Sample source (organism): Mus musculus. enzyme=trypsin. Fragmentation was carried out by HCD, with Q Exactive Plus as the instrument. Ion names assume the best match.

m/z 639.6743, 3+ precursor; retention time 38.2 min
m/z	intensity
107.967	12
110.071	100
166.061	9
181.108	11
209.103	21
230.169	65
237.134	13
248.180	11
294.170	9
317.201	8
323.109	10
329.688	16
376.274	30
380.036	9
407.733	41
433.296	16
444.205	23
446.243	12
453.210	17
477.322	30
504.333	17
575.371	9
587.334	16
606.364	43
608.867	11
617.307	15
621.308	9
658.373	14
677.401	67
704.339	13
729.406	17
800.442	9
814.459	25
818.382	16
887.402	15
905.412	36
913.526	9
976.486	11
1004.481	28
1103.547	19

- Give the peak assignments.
    376.274 y1
  477.322 y2
  606.364 y3
  677.401 y4
  814.459 y5
  407.733 y5++
  913.526 y6
  317.201 b1
  446.243 b2
  617.307 b4
  704.339 b5
  818.382 b6
  905.412 b7
  1004.481 b8
  1103.547 b9
  887.402 b7-H2O
  976.486 a8
  181.108 internal-HA-CO
  209.103 internal-HA
  237.134 internal-VH
  110.071 imm H
  230.169 intact tag

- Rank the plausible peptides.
  [TMT6plex]-SEGNSNSVVHAETK[TMT6plex]
Certainty: 99%

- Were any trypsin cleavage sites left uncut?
  Missed sites: 0.

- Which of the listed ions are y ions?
  y1, y2, y3, y4, y5 and y6.

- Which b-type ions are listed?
  b1, b2, b4, b5, b6, b7, b8 and b9.

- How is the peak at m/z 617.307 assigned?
  It is b4 at m/z 617.307: the first 4 residues (SEGN), charge 1+.